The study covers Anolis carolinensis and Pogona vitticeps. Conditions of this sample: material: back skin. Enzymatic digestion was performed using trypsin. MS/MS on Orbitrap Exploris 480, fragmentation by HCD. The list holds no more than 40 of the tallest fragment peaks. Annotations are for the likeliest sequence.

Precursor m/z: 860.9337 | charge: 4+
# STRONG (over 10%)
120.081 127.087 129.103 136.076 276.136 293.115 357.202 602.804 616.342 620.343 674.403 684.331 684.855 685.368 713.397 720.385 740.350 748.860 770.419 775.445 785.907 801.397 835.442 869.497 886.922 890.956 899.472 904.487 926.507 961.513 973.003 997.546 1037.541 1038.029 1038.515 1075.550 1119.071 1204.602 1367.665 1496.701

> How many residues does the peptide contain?
A total of 32 residues.

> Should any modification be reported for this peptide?
No.

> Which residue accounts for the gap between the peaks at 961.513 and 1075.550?
A difference of 114.037 is observed; it matches asparagine (N), residue mass 114.043.

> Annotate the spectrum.
120.081 Imm-F, 136.076 Imm-Y, 276.136 internal FQ, 293.115 internal EY, 357.202 y(7)^2+, 602.804 b(11)^2+, 616.342 y(6), 620.343 y(13)^2+, 674.403 b(6), 684.331 b(12)^2+, 713.397 y(7), 720.385 y(15)^2+, 740.350 b(13)-NH3^2+, 748.860 b(13)^2+, 770.419 y(8), 775.445 b(7), 785.907 y(16)^2+, 835.442 y(17)^2+, 869.497 y(9), 890.956 y(18)-NH3^2+, 899.472 y(18)^2+, 904.487 b(8), 926.507 y(10), 961.513 b(9), 973.003 y(19)^2+, 997.546 y(11), 1075.550 b(10), 1204.602 b(11), 1367.665 b(12), 1496.701 b(13)

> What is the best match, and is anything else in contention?
FRVTGLTEGNEYEFQVMAENKAGVGPPSGISR
Probability: 0.99

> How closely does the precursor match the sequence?
The m/z calculates to 860.9280, so the error is +6.6 ppm.